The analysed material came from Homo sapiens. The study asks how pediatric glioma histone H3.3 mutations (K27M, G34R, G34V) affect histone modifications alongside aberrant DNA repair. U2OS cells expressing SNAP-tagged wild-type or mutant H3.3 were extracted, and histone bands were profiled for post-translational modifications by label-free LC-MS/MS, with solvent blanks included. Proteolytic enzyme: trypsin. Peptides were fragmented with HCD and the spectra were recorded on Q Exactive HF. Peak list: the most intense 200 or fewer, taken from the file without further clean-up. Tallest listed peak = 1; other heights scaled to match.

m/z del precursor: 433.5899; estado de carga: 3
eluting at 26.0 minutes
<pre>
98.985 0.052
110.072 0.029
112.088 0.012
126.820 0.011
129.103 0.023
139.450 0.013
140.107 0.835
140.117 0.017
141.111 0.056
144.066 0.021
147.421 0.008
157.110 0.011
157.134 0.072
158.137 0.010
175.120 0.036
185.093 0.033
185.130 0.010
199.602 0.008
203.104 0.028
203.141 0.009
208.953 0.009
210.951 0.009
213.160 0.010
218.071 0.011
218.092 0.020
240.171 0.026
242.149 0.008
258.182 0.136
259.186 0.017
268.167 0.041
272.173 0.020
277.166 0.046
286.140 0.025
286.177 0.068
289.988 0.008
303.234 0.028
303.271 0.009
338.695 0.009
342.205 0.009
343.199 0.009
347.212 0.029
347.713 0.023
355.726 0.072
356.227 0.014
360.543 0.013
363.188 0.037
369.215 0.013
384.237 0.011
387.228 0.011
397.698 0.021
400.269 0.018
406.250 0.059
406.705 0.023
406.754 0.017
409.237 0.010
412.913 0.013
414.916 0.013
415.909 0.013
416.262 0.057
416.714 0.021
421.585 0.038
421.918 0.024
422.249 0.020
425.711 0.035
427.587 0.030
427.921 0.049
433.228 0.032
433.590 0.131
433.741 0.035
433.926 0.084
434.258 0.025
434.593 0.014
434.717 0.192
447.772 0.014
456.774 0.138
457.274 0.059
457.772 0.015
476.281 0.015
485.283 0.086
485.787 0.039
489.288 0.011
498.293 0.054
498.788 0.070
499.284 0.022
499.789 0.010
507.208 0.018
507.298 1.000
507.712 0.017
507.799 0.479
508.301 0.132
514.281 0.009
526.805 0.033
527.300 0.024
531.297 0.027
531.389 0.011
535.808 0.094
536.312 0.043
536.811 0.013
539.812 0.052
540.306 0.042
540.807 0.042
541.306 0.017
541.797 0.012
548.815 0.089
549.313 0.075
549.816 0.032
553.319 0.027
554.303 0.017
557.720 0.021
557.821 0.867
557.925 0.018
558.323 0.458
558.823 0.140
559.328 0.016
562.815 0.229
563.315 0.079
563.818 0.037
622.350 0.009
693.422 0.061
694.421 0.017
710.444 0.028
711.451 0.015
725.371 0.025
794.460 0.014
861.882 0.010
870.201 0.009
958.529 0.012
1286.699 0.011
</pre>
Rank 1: K(prop)TTTTPGRKPR [probable]
Modified residues: propionylation on K1
Elemental formula: C55H99N19O17
Calculated monoisotopic mass: 1297.7466 Da
Precursor mass error: +1.0 ppm
Explained intensity: 61%
Backbone bonds with an ion: 8 of 10
Measured neutral mass: 1297.748 Da
Peak labels:
y9^2+: 507.298
y10^2+: 557.821
y9^2+ isotope: 507.799
y10^2+ isotope: 558.323
y10^2+ 2nd isotope: 558.823
y8^2+: 456.774
a2: 258.182
y9^2+ 2nd isotope: 508.301
parent^3+: 433.590
y10-H2O^2+: 548.815
parent^3+ isotope: 433.926
y10-H2O^2+ isotope: 549.313
y6^2+: 355.726
a1: 157.134
y9-NH3^2+: 498.788
b2: 286.177
y6-NH3: 693.422
y7^2+: 406.250
y8^2+ isotope: 457.274
y9-H2O^2+: 498.293
b2-H2O: 268.167
y1: 175.120
internal-TT-H2O: 185.093
y10-H2O^2+ 2nd isotope: 549.816
parent-H2O^3+: 427.587
y6-NH3^2+: 347.212
internal-TT: 203.104
y6: 710.444
parent^3+ 2nd isotope: 434.258
y6-NH3^2+ isotope: 347.713
y2: 272.173
y3: 400.269
y6-NH3 isotope: 694.421
y7^2+ isotope: 406.754
a2 isotope: 259.186
y10^2+ 3rd isotope: 559.328
y8^2+ 2nd isotope: 457.772
y6 isotope: 711.451
y7-NH3: 794.460
y6^2+ isotope: 356.227
y8-H2O^2+: 447.772
parent^3+ 3rd isotope: 434.593
b3-H2O: 369.215
imm R-NH3: 112.088
b3: 387.228
y1-H2O: 157.110
a1 isotope: 158.137